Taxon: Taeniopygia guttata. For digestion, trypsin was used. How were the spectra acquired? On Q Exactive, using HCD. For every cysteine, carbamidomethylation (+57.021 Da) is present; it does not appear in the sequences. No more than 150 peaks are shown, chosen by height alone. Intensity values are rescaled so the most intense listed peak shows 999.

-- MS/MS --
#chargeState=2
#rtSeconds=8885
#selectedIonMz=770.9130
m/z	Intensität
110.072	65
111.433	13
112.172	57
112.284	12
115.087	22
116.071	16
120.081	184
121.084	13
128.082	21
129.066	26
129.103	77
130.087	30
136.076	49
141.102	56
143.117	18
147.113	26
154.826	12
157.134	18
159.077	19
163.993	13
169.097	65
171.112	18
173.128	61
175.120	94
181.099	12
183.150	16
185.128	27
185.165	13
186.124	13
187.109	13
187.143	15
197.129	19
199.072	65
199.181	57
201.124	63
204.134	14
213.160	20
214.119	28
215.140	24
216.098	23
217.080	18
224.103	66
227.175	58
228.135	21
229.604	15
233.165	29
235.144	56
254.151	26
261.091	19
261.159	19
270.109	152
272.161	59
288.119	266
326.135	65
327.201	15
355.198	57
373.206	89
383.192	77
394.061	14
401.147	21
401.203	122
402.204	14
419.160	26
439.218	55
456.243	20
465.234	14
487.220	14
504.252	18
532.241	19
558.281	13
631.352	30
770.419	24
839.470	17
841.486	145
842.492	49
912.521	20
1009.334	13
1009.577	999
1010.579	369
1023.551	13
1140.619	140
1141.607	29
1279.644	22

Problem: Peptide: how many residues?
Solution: Residue count: 15.

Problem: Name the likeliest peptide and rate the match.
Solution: ESALMPAPLGQALSR
Confidence: 0.99

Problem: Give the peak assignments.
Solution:
* 175.120 = y1
* 631.352 = y6
* 841.486 = y8
* 912.521 = y9
* 1009.577 = y10
* 1140.619 = y11
* 217.080 = b2
* 288.119 = b3
* 401.203 = b4
* 532.241 = b5
* 199.072 = b2-H2O
* 270.109 = b3-H2O
* 383.192 = b4-H2O
* 373.206 = a4
* 141.102 = int. PA-CO
* 143.117 = int. LG-CO
* 157.134 = int. AL-CO
* 159.077 = int. SA
* 169.097 = int. PA
* 171.112 = int. LG
* 173.128 = int. LS-CO
* 185.128 = int. AL
* 201.124 = int. LS
* 254.151 = int. SAL-H2O
* 272.161 = int. SAL
* 402.204 = b4 iso1
* 842.492 = y8 iso1
* 1010.579 = y10 iso1

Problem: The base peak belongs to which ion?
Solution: The signal at m/z 1009.577 corresponds to y10, namely the last 10 residues (PAPLGQALSR), charge 1+.

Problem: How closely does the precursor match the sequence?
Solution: Error in ppm: +2.3 (calculated m/z 770.9112).